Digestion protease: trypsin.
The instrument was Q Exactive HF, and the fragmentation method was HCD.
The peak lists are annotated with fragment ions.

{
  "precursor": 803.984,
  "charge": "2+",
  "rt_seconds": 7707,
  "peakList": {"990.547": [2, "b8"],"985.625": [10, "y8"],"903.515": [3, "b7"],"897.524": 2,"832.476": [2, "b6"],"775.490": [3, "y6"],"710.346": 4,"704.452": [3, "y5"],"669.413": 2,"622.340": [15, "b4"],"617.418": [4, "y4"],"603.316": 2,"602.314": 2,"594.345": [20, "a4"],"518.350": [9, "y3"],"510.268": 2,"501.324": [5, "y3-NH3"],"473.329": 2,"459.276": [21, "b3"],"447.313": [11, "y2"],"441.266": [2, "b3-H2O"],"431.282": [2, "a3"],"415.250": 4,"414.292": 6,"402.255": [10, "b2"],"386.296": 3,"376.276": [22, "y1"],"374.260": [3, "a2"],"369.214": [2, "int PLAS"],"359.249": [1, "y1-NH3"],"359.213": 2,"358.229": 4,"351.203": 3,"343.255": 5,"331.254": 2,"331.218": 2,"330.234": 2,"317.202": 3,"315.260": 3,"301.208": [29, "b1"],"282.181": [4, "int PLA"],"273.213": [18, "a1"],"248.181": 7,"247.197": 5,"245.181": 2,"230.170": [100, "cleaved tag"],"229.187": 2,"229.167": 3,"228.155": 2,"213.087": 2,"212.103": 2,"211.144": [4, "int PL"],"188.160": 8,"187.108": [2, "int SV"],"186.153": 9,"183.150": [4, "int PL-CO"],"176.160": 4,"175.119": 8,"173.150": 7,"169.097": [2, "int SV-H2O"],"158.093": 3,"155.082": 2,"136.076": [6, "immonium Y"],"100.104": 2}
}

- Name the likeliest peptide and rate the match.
  [TMT6plex]-ATGYPLASVAAK[TMT6plex], 99%